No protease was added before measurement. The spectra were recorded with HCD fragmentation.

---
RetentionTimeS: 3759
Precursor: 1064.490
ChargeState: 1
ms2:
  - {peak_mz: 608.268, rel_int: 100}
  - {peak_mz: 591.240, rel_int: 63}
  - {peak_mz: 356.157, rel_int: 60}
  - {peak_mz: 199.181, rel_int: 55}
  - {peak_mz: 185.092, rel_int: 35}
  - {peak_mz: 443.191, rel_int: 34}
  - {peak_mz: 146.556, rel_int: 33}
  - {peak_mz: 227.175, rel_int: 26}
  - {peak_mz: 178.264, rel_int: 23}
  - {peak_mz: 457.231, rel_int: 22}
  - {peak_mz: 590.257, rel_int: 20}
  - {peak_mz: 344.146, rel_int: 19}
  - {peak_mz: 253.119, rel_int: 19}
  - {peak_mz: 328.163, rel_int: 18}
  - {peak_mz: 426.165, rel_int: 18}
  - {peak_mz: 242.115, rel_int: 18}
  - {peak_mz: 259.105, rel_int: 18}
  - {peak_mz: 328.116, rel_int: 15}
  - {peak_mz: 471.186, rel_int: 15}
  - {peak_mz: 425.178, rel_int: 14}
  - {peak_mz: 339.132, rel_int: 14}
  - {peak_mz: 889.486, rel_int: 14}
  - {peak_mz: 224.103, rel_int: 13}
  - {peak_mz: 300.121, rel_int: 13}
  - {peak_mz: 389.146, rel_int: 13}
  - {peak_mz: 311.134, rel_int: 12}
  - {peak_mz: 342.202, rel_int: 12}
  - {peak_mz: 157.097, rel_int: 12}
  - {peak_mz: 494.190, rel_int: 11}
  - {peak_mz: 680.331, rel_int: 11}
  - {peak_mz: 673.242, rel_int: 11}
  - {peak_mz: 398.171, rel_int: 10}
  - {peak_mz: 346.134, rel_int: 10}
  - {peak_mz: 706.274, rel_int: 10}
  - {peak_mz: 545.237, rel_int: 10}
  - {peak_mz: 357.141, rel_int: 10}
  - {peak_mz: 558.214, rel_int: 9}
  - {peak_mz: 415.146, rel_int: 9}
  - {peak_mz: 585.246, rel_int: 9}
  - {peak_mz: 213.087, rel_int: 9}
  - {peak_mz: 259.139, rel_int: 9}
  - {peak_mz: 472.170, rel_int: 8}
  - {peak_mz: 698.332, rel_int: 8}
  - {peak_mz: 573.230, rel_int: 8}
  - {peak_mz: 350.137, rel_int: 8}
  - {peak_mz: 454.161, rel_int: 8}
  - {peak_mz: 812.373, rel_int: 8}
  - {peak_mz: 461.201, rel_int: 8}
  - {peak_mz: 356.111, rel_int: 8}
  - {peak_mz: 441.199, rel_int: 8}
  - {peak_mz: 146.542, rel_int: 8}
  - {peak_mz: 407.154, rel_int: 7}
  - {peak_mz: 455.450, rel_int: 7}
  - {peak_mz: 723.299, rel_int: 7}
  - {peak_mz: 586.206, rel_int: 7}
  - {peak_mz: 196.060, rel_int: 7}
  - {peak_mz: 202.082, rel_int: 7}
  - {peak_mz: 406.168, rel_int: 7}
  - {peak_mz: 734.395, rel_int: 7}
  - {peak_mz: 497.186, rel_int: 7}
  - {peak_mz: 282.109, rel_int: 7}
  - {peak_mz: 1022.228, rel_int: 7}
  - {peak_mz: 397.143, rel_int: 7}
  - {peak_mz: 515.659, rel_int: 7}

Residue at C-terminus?
Phenylalanine, F.

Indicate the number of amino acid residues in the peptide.
It has 10 residues.

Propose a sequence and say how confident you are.
IIDDPSGNSF
Estimated confidence: 99%
Other candidates: n/a

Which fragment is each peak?
253.119 is y2; 608.268 is y6; 723.299 is y7; 227.175 is b2; 342.202 is b3; 457.231 is b4; 698.332 is b7; 812.373 is b8; 494.190 is y5-NH3; 590.257 is y6-H2O; 591.240 is y6-NH3; 706.274 is y7-NH3; 680.331 is b7-H2O; 199.181 is a2; 224.103 is internal-PSG-H2O; 242.115 is internal-PSG; 259.105 is internal-SGN; 282.109 is internal-DPS-H2O; 300.121 is internal-DPS; 328.116 is internal-DDP; 344.146 is internal-IDD; 346.134 is internal-SGNS; 356.157 is internal-PSGN; 357.141 is internal-DPSG; 415.146 is internal-DDPS; 441.199 is internal-IDDP; 443.191 is internal-PSGNS

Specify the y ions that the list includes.
y2, y6 and y7.

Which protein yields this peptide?
Zinc finger protein ZPR1 (ZPR1, O75312), residues 195 to 204.